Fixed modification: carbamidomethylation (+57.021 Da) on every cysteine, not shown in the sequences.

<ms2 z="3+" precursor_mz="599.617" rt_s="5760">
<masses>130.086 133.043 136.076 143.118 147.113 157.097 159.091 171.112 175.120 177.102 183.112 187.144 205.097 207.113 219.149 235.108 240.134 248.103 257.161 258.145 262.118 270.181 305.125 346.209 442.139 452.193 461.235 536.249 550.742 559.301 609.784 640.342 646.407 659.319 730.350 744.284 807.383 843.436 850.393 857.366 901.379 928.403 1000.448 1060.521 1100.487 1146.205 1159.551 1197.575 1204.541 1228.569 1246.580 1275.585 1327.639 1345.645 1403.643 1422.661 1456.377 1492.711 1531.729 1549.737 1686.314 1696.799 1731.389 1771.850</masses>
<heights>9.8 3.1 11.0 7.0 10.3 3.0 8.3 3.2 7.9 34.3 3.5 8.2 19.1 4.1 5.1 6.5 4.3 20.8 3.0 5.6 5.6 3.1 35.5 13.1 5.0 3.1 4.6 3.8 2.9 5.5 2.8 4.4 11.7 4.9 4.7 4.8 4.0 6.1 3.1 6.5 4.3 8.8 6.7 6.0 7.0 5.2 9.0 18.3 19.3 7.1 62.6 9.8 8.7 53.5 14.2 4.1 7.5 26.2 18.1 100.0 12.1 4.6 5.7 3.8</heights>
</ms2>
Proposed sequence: [+43.0058]-GFGFVSFERHEDAQK, probability 0.85; or something unlisted, probability 0.15
Mods: carbamylation on the N-terminus; Molecular formula: C80H113N23O25; Share of listed intensity explained: 62%; Cleavages seen: 9 of 14; Order not shown by the fragments: F7-E11, A13-Q14
Peak annotations:
  147.113 y1 +K
  346.209 y3 +AQ
  461.235 y4 +D
  1159.551 y9
  1246.580 y10 +S
  1345.645 y11 +V
  1492.711 y12 +F
  1549.737 y13 +G
  1696.799 y14 +F
  248.103 b2 +[+43.0058]-GF
  305.125 b3 +G
  452.193 b4 +F
  130.086 y1-NH3
  257.161 y2-H2O
  258.145 y2-NH3
  1228.569 y10-H2O
  1327.639 y11-H2O
  1531.729 y13-H2O
  177.102 internal FG-CO
  205.097 internal FG
  207.113 internal SF-CO
  235.108 internal SF

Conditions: Organism(s): Rattus norvegicus. The study tests whether the 2-phenyloxazole compound PHOX15, which inhibits tau aggregation and the tau kinases GSK3β and Cdk5, changes protein levels and phosphorylation in neuronal cells. Neuronally differentiated rat PC12 cells were treated with PHOX15 or DMSO carrier and analysed by label-free proteomics and TiO2-enriched phosphoproteomics. The peptides result from digestion with trypsin. Spectrometer: Q Exactive.